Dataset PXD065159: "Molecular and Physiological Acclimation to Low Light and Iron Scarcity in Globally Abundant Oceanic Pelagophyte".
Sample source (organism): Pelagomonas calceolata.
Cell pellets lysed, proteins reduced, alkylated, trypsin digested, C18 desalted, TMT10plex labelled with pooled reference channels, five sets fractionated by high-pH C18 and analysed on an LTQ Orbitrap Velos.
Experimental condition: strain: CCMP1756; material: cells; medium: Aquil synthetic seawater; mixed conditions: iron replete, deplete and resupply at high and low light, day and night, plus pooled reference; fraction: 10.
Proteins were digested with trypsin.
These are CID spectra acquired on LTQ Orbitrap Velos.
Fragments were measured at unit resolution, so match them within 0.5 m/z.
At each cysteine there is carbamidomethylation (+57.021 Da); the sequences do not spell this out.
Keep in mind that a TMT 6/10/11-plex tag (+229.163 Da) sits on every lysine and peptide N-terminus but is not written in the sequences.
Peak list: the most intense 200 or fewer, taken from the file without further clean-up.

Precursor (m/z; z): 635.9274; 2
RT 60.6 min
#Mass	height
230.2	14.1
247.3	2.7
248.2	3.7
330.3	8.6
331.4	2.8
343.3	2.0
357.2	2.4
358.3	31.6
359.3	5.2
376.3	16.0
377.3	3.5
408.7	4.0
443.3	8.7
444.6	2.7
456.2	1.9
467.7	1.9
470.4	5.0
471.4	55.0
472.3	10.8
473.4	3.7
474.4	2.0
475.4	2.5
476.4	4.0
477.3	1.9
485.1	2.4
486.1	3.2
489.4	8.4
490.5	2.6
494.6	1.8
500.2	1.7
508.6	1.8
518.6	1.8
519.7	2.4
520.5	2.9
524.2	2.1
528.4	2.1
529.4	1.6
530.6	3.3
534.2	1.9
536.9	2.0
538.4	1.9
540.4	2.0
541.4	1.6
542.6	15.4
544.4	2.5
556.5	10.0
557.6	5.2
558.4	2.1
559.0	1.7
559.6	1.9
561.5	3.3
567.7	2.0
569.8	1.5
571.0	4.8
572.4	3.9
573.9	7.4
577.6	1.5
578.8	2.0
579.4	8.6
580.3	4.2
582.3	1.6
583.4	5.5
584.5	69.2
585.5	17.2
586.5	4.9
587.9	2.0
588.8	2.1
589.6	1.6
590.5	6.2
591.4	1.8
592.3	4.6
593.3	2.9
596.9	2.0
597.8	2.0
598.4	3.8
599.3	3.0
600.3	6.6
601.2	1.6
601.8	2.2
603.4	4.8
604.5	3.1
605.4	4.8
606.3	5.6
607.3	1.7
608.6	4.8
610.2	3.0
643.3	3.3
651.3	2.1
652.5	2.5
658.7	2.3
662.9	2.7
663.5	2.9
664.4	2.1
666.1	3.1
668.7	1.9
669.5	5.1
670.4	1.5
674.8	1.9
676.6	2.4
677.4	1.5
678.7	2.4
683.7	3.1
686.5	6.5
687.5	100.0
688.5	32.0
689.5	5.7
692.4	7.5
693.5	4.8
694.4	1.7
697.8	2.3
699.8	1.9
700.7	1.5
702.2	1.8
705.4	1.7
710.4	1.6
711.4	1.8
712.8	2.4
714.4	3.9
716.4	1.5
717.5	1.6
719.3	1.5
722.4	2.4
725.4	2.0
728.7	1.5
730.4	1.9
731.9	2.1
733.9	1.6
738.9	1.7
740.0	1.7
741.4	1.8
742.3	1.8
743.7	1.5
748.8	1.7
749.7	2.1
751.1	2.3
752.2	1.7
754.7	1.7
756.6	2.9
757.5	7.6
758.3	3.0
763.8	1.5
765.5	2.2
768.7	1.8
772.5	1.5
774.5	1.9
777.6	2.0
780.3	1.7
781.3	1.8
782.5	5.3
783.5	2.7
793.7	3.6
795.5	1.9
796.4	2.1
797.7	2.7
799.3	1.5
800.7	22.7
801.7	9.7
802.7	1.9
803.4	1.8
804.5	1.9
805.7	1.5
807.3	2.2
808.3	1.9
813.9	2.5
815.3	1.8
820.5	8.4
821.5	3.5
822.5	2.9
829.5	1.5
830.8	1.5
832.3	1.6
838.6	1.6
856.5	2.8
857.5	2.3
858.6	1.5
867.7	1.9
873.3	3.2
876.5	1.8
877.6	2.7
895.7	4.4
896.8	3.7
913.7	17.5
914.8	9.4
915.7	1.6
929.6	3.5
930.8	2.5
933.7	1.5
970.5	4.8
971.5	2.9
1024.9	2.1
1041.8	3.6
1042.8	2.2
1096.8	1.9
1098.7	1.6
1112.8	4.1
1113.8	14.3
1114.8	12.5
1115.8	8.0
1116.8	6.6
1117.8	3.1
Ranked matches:
1. QLLPTLK - 99%
PTMs: only the fixed ones | Elemental formula: C54[13C]8H109N11[15N]2O14 | Precursor error: -1.9 ppm | Protein: Uncharacterized protein (PECAL_3P24740, A0A8J2WZL2) | Species: Pelagomonas calceolata
Annotation: 330.3 is a1; 358.3 is b1; 376.3 is y1; 377.3 is y1 iso1; 443.3 is a2; 471.4 is b2; 489.4 is y2; 490.5 is y2 iso1; 556.5 is a3; 584.5 is b3; 585.5 is b3 iso1; 590.5 is y3; 591.4 is y3 iso1; 663.5 is b4-H2O; 669.5 is y4-H2O; 670.4 is y4-H2O iso1; 687.5 is y4; 688.5 is y4 iso1; 765.5 is b5-NH3; 800.7 is y5; 801.7 is y5 iso1; 877.6 is b6-H2O; 913.7 is y6; 914.8 is y6 iso1